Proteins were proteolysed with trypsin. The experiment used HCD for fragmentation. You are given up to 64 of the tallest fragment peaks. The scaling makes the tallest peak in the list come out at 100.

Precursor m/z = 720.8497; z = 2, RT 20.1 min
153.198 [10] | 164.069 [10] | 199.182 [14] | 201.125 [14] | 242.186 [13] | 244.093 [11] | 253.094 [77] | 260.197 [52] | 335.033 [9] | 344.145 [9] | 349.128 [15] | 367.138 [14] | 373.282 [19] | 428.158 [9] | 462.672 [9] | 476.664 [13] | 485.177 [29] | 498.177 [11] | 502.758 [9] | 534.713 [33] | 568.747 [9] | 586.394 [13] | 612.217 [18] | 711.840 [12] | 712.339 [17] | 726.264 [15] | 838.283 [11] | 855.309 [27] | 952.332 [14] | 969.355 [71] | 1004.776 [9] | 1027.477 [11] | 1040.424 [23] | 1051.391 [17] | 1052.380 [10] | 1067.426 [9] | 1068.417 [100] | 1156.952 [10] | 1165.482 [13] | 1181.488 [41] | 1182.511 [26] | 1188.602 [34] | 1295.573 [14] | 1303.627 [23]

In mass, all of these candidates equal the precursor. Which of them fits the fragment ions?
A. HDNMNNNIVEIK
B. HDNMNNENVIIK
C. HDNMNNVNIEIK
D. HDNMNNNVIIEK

B, that is, HDNMNNENVIIK.

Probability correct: 99%
Fragment assignments: 1068.417 [b9] | 253.094 [b2] | 969.355 [b8] | 260.197 [y2] | 1181.488 [b10] | 1188.602 [y10] | 534.713 [b9^2] | 485.177 [b8^2] | 855.309 [b7] | 1040.424 [a9] | 1303.627 [y11] | 373.282 [y3] | 612.217 [b5] | 1051.391 [b9-NH3] | 712.339 [p-NH3^2] | 726.264 [b6] | 349.128 [b3-H2O] | 952.332 [b8-NH3] | 367.138 [b3] | 586.394 [y5] | 476.664 [b8-NH3^2] | 242.186 [y2-H2O] | 711.840 [p-H2O^2] | 498.177 [b4] | 838.283 [b7-NH3] | 244.093 [internal NE] | 428.158 [b7^2]